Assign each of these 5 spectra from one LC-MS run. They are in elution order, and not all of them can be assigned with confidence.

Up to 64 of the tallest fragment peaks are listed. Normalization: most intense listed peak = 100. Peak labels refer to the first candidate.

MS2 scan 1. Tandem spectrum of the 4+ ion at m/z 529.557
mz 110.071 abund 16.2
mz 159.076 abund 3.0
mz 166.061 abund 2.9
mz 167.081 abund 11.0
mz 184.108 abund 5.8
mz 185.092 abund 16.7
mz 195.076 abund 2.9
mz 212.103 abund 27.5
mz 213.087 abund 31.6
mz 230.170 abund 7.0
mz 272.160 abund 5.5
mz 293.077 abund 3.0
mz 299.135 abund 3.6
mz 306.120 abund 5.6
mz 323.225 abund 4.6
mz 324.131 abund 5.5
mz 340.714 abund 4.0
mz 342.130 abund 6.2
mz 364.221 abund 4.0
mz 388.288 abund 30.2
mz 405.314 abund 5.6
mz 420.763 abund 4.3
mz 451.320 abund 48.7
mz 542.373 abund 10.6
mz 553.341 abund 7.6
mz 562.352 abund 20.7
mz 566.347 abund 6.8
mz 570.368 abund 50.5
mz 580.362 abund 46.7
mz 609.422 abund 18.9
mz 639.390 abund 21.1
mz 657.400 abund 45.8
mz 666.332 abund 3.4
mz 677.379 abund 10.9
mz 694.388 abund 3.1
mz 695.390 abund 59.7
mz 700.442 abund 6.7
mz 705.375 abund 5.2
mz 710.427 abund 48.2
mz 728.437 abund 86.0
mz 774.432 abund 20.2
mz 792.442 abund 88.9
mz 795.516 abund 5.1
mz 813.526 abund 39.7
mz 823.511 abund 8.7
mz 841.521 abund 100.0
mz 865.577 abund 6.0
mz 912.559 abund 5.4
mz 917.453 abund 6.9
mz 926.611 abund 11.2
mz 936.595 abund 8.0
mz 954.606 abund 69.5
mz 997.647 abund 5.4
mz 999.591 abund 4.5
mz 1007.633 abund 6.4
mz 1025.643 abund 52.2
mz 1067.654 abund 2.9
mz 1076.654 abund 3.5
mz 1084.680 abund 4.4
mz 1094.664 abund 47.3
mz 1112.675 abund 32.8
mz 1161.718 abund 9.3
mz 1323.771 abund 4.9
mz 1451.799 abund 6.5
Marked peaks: Imm-H at 110.071; SA internal at 159.076; SP-H2O internal at 167.081; PN-CO internal at 184.108; SP internal at 185.092; PN internal at 212.103; PD internal at 213.087; SAI internal at 272.160; SPN internal at 299.135; PDE internal at 342.130; a1 at 405.314; y1 at 451.320; a2 at 542.373; b2-NH3 at 553.341; y2-H2O at 562.352; b2 at 570.368; y2 at 580.362; b3-H2O at 639.390; b3 at 657.400; y3-H2O at 677.379; y10++ at 694.388; y3 at 695.390; a4 at 700.442; b4-H2O at 710.427; b4 at 728.437; y4-H2O at 774.432; y4 at 792.442; a5 at 813.526; b5-H2O at 823.511; b5 at 841.521; a6 at 926.611; b6-H2O at 936.595; b6 at 954.606; a7 at 997.647; b7-H2O at 1007.633; b7 at 1025.643; a8 at 1084.680; b8-H2O at 1094.664; b8 at 1112.675; b10 at 1323.771
Leading candidate: K[TMTpro]HSAILASPNPDEK[TMTpro] [98%]
Neutral mass: 2114.199 Da

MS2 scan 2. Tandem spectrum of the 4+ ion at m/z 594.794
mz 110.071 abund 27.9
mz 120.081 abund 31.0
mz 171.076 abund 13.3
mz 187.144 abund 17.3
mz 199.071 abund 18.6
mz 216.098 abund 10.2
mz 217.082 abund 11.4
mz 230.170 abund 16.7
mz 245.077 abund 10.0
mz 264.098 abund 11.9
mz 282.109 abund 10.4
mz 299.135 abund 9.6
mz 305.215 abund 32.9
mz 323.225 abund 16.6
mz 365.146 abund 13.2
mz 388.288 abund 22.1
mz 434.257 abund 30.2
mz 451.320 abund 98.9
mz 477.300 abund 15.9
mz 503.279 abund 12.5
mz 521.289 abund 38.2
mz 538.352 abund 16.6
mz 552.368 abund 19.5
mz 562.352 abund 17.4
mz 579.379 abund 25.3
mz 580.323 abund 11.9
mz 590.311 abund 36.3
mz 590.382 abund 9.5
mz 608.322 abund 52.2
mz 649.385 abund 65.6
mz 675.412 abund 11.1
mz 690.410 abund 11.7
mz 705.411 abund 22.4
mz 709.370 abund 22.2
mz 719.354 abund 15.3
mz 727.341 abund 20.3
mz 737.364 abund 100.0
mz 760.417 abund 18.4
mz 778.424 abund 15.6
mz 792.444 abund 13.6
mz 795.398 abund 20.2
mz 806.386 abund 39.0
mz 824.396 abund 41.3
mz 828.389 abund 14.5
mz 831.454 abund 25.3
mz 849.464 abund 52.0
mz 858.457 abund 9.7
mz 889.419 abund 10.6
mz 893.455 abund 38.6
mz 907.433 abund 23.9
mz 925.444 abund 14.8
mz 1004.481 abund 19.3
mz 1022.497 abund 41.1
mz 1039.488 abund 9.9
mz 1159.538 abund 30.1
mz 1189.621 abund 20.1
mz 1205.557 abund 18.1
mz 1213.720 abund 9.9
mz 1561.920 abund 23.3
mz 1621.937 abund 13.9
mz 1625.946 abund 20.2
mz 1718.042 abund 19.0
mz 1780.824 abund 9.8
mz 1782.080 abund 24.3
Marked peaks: D[Dehydrated]T-CO internal at 171.076; D[Dehydrated]T internal at 199.071; TN internal at 216.098; SE internal at 217.082; ED internal at 245.077; tag ion at 305.215; b1 at 434.257; y1 at 451.320; b2-H2O at 503.279; b2 at 521.289; y2 at 552.368; a3 at 580.323; b3-H2O at 590.311; b3 at 608.322; y3 at 649.385; a4 at 709.370; b4-H2O at 719.354; b4 at 737.364; y4-H2O at 760.417; y4 at 778.424; b5-H2O at 806.386; b5 at 824.396; y5 at 893.455; b6-H2O at 907.433; b6 at 925.444; y6-H2O at 1004.481; y6 at 1022.497; b7 at 1039.488
Leading candidate: [TMTpro]-ESSESTNTTIEDED[Dehydrated]TK[TMTpro] [85%]
Neutral mass: 2375.147 Da

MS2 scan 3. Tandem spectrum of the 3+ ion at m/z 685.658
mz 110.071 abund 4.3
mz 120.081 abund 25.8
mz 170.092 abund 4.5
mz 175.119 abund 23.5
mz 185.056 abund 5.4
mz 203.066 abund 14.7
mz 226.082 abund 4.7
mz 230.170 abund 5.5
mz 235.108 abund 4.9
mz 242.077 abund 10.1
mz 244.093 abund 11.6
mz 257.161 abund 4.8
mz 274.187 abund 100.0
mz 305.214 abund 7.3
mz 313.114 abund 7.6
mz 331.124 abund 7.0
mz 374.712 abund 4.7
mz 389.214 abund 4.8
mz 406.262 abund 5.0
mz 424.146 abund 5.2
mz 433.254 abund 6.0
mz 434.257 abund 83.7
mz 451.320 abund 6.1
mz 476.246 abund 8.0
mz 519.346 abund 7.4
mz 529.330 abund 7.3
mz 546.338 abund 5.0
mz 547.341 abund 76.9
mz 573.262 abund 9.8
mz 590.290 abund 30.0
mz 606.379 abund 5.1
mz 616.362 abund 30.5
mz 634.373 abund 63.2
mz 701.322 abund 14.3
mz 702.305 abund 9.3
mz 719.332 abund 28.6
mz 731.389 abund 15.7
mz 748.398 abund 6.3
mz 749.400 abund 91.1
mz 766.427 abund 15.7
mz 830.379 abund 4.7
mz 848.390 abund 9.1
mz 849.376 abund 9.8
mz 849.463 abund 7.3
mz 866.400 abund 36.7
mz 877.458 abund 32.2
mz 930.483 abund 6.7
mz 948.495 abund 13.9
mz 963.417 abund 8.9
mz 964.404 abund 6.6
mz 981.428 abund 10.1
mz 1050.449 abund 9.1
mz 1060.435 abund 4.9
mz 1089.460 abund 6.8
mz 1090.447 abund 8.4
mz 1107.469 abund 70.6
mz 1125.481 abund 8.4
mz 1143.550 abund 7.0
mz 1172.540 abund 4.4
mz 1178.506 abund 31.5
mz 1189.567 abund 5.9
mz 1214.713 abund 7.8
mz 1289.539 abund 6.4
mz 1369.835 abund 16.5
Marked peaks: Imm-F at 120.081; y1 at 175.119; S[Dehydrated]D internal at 185.056; SD internal at 203.066; GS[Dehydrated]D internal at 242.077; DQ internal at 244.093; y2-NH3 at 257.161; y2 at 274.187; tag ion at 305.214; AGS[Dehydrated]D internal at 313.114; SDQ internal at 331.124; y3 at 389.214; a1 at 406.262; b1 at 434.257; y4 at 476.246; a2 at 519.346; b2-H2O at 529.330; b2 at 547.341; y5-NH3 at 573.262; y5 at 590.290; a3 at 606.379; b3-H2O at 616.362; b3 at 634.373; y6-H2O at 701.322; y6-NH3 at 702.305; y6 at 719.332; b4-H2O at 731.389; b4 at 749.400; y7-H2O at 848.390; y7-NH3 at 849.376; a5 at 849.463; y7 at 866.400; b5 at 877.458; b6-H2O at 930.483; b6 at 948.495; y8-H2O at 963.417; y8-NH3 at 964.404; y8 at 981.428; y9 at 1050.449; y10-H2O at 1089.460; y10-NH3 at 1090.447; y10 at 1107.469; b9-NH3 at 1172.540; y11 at 1178.506; b9 at 1189.567; y12-NH3 at 1289.539
Leading candidate: [TMTpro]-ELSDQAGS[Dehydrated]DFENSDVR [85%]
Neutral mass: 2053.952 Da

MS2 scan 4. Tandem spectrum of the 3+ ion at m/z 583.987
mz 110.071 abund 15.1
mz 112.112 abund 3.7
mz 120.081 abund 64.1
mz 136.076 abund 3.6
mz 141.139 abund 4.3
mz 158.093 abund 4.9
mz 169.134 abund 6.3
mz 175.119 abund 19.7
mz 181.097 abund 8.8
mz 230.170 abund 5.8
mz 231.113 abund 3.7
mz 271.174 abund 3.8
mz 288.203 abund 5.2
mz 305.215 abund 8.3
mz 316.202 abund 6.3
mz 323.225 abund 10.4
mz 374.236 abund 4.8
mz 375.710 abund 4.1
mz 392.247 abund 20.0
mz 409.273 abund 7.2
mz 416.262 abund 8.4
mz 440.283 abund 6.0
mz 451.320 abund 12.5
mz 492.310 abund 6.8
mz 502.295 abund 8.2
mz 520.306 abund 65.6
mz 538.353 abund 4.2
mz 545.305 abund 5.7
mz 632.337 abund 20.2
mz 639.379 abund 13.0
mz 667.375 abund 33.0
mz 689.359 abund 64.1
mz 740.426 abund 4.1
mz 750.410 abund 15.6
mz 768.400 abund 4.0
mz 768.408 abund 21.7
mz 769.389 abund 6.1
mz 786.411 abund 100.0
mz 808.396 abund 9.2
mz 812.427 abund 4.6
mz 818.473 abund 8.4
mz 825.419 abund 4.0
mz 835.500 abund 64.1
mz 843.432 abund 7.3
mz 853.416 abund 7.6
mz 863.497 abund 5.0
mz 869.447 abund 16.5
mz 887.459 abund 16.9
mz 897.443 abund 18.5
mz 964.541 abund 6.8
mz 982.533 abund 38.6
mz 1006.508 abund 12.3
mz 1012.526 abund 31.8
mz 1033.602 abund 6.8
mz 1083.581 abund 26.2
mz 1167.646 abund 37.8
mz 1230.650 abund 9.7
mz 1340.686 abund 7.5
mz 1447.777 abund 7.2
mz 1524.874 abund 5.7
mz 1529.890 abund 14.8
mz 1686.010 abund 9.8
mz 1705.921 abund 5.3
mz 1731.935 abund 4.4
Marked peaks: Imm-F at 120.081; y1-NH3 at 158.093; y1 at 175.119; T[Dehydrated]P internal at 181.097; y2-NH3 at 271.174; y2 at 288.203; tag ion at 305.215; b1 at 392.247; y3 at 416.262; a2 at 492.310; b2-H2O at 502.295; b2 at 520.306; y4 at 545.305; y5 at 632.337; a3 at 639.379; b3 at 667.375; y6 at 689.359; b4-H2O at 750.410; y7-H2O at 768.400; y7-NH3 at 769.389; y7 at 786.411; b5-H2O at 863.497; y8 at 869.447; b6 at 964.541; y9 at 982.533; y10 at 1083.581; y11 at 1230.650; y12-H2O at 1340.686
Leading candidate: [TMTpro]-SQFTIT[Dehydrated]PGSEQIR [45%]; else [TMTpro]-SQFT[Dehydrated]ITPGSEQIR [40%]
The peaks do not settle the modification site.
Neutral mass: 1748.939 Da

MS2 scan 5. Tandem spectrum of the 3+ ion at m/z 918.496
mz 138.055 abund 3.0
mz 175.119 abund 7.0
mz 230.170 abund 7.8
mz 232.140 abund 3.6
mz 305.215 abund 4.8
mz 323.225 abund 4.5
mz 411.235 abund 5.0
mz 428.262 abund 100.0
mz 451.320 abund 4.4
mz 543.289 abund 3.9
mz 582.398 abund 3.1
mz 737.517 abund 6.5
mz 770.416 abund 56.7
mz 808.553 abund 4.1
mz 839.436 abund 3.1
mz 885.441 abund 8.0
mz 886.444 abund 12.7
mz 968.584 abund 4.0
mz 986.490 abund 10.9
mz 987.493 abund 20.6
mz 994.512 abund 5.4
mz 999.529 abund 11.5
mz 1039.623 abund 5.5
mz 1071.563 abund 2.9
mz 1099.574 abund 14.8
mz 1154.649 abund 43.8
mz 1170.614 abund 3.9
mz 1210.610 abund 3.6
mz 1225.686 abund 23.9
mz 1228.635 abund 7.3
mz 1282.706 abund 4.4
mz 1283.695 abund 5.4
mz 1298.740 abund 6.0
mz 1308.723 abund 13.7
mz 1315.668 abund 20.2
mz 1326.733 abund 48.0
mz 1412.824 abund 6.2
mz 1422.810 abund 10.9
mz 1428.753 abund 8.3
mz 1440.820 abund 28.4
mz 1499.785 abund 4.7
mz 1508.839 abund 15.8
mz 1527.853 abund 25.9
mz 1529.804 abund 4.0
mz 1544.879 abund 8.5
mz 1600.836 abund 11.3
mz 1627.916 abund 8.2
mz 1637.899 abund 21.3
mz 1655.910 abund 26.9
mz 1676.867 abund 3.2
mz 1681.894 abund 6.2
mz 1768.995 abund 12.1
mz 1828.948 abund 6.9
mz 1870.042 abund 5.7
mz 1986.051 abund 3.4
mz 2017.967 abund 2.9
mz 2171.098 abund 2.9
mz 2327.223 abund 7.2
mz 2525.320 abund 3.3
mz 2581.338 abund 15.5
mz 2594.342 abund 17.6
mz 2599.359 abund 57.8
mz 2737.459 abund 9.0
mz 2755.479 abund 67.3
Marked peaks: y1 at 175.119; y2 at 232.140; tag ion at 305.215; y4-NH3 at 411.235; y4 at 428.262; y5 at 543.289; b1 at 737.517; y7 at 770.416; b2 at 808.553; y8 at 885.441; b3 at 968.584; y9 at 986.490; b4 at 1039.623; y10 at 1099.574; b5 at 1154.649; y11-NH3 at 1210.610; b6 at 1225.686; a7 at 1298.740; b7-H2O at 1308.723; b7 at 1326.733; b9-H2O at 1508.839
Leading candidate: [TMTpro]-K[TMTpro]AC[Carbamidomethyl]ADATLSQITN[Deamidated]NIDPVGR [99%]
Neutral mass: 2752.466 Da

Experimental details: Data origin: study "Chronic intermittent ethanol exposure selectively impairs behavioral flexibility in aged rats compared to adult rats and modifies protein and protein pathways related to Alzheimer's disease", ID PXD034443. The material is from Rattus norvegicus. Recorded for this sample: material: hippocampus; time: young adult (8 weeks old at start); tmt mix: ethanol gavage and water gavage rats; fraction: 1. Enzyme used for proteolysis: trypsin. The mass spectrometer was Q Exactive HF.